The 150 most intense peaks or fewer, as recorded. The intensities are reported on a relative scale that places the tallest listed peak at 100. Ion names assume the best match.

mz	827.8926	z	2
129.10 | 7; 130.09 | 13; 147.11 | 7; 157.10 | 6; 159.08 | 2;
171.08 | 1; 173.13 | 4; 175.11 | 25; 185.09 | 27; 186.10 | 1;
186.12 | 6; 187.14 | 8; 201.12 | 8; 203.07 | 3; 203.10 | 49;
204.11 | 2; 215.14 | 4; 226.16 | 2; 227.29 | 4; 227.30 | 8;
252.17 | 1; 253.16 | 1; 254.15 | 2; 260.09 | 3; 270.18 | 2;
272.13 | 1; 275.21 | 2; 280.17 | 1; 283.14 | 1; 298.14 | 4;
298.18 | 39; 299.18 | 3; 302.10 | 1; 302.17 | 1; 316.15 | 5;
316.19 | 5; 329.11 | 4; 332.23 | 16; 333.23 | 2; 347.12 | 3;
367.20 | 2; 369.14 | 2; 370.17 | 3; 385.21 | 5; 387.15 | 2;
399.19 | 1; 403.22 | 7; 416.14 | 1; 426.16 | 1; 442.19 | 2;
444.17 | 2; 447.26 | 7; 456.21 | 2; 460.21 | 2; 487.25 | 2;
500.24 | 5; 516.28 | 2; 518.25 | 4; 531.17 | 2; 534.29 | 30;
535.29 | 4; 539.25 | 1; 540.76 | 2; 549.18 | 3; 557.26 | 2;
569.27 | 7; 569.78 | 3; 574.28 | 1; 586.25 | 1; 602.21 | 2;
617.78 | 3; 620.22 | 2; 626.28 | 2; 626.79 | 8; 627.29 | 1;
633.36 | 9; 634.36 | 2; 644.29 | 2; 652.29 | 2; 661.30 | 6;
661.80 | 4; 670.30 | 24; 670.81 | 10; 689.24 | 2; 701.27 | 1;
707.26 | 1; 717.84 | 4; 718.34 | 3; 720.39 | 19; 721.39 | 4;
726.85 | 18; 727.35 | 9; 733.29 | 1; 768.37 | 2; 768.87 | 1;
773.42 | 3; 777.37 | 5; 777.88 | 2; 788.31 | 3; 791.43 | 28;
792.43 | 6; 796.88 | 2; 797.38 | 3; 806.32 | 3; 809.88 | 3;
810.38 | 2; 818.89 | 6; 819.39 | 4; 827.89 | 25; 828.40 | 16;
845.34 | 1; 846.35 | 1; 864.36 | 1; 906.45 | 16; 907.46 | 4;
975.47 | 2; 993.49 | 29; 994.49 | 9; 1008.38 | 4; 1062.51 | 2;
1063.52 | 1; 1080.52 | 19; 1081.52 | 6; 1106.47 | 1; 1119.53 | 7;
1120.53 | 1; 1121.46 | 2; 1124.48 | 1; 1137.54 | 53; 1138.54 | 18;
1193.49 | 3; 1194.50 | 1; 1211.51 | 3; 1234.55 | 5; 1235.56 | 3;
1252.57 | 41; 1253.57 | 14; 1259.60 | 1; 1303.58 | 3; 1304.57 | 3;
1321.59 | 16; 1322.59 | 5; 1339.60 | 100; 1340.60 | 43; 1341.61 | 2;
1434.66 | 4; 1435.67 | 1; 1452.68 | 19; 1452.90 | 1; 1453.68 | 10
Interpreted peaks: 1339.60 [y14]; 1137.54 [y12]; 203.10 [b2]; 1340.60 [y14 13C]; 1252.57 [y13]; 298.18 [b3-H2O]; 534.29 [y5]; 993.49 [y10]; 791.43 [y8]; 185.09 [b2-H2O]; 827.89 [precursor 2+]; 175.11 [a2]; 670.30 [y14 2+]; 720.39 [y7]; 1452.68 [y15]; 1080.52 [y11]; 1138.54 [y12 13C]; 726.85 [y15 2+]; 332.23 [y3]; 828.40 [precursor 2+ 13C]; 1321.59 [y14-H2O]; 906.45 [y9]; 1253.57 [y13 13C]; 130.09 [y1-NH3]; 1453.68 [y15 13C]; 670.81 [y14 2+ 13C]; 633.36 [y6]; 727.35 [y15 2+ 13C]; 994.49 [y10 13C]; 201.12 [int IS]; 626.79 [y13 2+]; 187.14 [int TI-CO]; 129.10 [y1-H2O]; 569.27 [y12 2+]; 1119.53 [y12-H2O]; 403.22 [b4]; 447.26 [y4]; 147.11 [y1]; 818.89 [precursor-H2O 2+]; 661.30 [y14-H2O 2+]; 1081.52 [y11 13C]; 792.43 [y8 13C]; 186.12 [int GK]; 1234.55 [y13-H2O]; 500.24 [b5-H2O]; 1322.59 [y14-H2O 13C]; 777.37 [y16 2+]; 385.21 [b4-H2O]; 316.19 [b3]; 316.15 [int ISD]; 819.39 [precursor-H2O 2+ 13C]; 518.25 [b5]; 535.29 [y5 13C]; 717.84 [y15-H2O 2+]; 215.14 [int TI]; 1434.66 [y15-H2O]; 173.13 [int IS-CO]; 721.39 [y7 13C]; 661.80 [y14-H2O 2+ 13C]; 907.46 [y9 13C]; 718.34 [y15-H2O 2+ 13C]; 347.12 [int SDGS]; 203.07 [int SD]; 569.78 [y12 2+ 13C]; 617.78 [y13-H2O 2+]; 773.42 [y8-H2O]; 260.09 [int SDG]; 299.18 [b3-H2O 13C]; 1235.56 [y13-H2O 13C]; 557.26 [b6-H2O]; 644.29 [b7-H2O]; 275.21 [y2]; 975.47 [y10-H2O]; 1062.51 [y11-H2O]; 777.88 [y16 2+ 13C]; 159.08 [int AS]; 204.11 [b2 13C]; 1341.61 [y14 13C2]; 333.23 [y3 13C]; 768.37 [y16-H2O 2+]; 540.76 [y11 2+]; 516.28 [y5-H2O]; 634.36 [y6 13C]; 864.36 [b9]; 302.17 [int TIS]; 1120.53 [y12-H2O 13C]; 768.87 [y16-H2O 2+ 13C]; 627.29 [y13 2+ 13C]; 1063.52 [y11-H2O 13C]; 1435.67 [y15-H2O 13C]; 186.10 [b2-H2O 13C]; 846.35 [b9-H2O]
Leading candidate: TTISDGSSDASVSDGKK
Certainty: very high, 99%
Calculated mass: 1653.7693 Da | Precursor mass error: +0.8 ppm | Bond coverage: 16 of 16 | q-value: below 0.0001

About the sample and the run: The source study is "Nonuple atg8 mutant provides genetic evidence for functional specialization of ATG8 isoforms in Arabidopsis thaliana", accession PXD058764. Sampled organism(s): Arabidopsis thaliana. Recorded for this sample: strain: Col-0; material: seedlings, 7-day-old; extract: streptavidin pull-down of biotinylated proteins, on-bead trypsin digest. Proteins were cut into peptides with trypsin. MS/MS on Orbitrap Exploris 480, fragmentation by HCD.